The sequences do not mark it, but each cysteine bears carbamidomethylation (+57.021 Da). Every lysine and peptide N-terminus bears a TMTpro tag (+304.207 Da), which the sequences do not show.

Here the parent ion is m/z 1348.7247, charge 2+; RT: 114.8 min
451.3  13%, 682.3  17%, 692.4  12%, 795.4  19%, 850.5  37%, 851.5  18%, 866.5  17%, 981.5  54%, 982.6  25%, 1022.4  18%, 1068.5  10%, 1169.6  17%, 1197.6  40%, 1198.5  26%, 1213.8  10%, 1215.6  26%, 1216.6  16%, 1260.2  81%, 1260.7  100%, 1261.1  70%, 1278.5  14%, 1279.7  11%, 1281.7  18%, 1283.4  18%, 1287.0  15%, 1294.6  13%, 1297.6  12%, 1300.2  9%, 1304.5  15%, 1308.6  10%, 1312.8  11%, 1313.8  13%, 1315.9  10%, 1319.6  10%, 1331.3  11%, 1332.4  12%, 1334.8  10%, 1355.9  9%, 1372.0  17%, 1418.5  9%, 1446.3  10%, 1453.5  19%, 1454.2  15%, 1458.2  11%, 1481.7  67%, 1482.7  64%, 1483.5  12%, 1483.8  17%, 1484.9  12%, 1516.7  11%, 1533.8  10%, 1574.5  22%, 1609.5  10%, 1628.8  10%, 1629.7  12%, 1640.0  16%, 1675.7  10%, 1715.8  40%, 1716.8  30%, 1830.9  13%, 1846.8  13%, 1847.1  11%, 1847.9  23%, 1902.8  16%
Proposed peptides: {"TLYLADSFPTNFGDSAGALK": "almost certain, 99%"}
Mods: only the fixed ones | Molecular formula: C111[13C]14H192N24[15N]4O37 | Theoretical neutral mass: 2695.4354 Da
Interpreted peaks:
1481.7  y12+
1482.7  y12+ isotope
981.5  b6+
1715.8  y14+
1197.6  b8-H2O+
850.5  y6+
1716.8  y14+ isotope
1198.5  b8-H2O+ isotope
1215.6  b8+
982.6  b6+ isotope
795.4  b4+
1022.4  y8+
851.5  y6+ isotope
1169.6  y9+
682.3  b3+
866.5  b5+
1216.6  b8+ isotope
1830.9  y15+
451.3  y1+
1294.6  b9-H2O+
1846.8  b14+
692.4  y4+
1629.7  y13+ isotope
1068.5  b7+
1628.8  y13+

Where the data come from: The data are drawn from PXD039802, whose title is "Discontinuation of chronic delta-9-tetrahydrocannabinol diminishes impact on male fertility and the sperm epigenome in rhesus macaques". The sample comes from Macaca mulatta. The enzyme used for digestion was trypsin. Spectrometer: Orbitrap Fusion. Fragment masses are of low resolution, good to about 0.5 m/z.